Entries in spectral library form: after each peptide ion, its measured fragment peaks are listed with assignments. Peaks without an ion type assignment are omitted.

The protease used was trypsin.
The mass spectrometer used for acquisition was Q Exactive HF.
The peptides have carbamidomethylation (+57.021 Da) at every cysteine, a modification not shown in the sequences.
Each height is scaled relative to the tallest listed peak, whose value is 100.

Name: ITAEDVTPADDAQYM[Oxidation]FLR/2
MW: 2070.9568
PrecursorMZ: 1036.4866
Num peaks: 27
136.076 10 Y immonium
173.093 10 int. TA
175.119 8 y1
187.144 7 a2
197.129 8 b2-H2O
201.087 8 int. AE
215.139 13 b2
268.166 15 b3-H2O
302.134 6 int. TAE
316.114 23 int. AED
399.153 11 int. PADD
417.161 28 int. TAED
435.277 5 y3
512.233 5 b5-H2O
530.252 14 b5
611.302 7 b6-H2O
629.314 7 b6
745.365 6 y5
944.472 16 y7
995.498 8 y8-CH4SO
1059.500 12 y8
1174.541 8 y9
1278.614 94 y11-CH4SO
1342.611 100 y11
1443.652 44 y12
1478.737 10 y13-CH4SO
1593.765 7 y14-CH4SO
Match confidence: confident, 99%

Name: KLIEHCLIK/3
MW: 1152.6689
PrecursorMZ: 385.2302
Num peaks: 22
129.102 100 y1-H2O
130.086 37 y1-NH3
133.043 12 C(cam) immonium
147.113 49 y1
225.159 4 b2-NH3
260.197 8 y2
311.188 4 b5^2
335.688 4 y5^2
379.557 6 precursor-NH3^3
379.893 7 precursor-NH3^3 iso1
382.693 9 b6-NH3^2
391.203 12 b6^2
427.140 4 int. EHC
456.755 10 y7^2
467.289 4 b4-NH3
513.296 8 y8^2
533.314 9 y4
540.225 9 int. IEHC
604.334 14 b5-NH3
670.379 10 y5
781.411 7 b6
799.409 17 y6
Match confidence: confident, 99%